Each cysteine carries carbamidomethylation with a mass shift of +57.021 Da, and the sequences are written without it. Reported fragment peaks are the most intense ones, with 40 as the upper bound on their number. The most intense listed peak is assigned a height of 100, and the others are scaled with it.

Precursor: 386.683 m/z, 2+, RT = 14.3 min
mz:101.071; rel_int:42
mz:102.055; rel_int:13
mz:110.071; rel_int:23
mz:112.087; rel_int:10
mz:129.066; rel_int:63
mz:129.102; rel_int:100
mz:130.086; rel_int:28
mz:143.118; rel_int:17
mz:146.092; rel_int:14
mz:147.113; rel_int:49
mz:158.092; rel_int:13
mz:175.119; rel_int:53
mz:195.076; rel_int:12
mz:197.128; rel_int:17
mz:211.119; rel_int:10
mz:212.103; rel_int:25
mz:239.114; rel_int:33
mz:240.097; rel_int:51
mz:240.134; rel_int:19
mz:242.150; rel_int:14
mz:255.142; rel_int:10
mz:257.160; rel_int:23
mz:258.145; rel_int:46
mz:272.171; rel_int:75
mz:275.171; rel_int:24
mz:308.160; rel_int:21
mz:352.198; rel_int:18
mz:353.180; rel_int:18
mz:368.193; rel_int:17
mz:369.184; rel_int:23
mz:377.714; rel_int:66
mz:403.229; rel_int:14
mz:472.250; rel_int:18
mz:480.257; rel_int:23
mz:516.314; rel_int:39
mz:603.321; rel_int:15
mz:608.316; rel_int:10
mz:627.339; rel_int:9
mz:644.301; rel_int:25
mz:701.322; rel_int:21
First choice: AGGDAEPR
Reliability: 0.99
Alternatives: n/a
PTMs: none
Chemical formula: C30H49N11O13
Monoisotopic mass: 771.3511 Da
Explained intensity: 31%
Cleavages seen: 5 of 7
Measured neutral mass: 771.351 Da
Peak assignments: {"101.071": "a2", "102.055": "immonium E", "112.087": "immonium R-NH3", "129.066": "b2", "158.092": "a3", "175.119": "y1", "255.142": "y2-NH3", "272.171": "y2", "472.250": "y4", "644.301": "y6", "701.322": "y7"}

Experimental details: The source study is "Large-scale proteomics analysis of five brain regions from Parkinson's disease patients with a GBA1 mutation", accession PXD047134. Organism of origin: Homo sapiens. Sample details: material: brain tissue; clinical group: idiopathic Parkinson's disease. Digest: trypsin. The peptide ions were fragmented by HCD; the mass spectrometer was Q Exactive HF.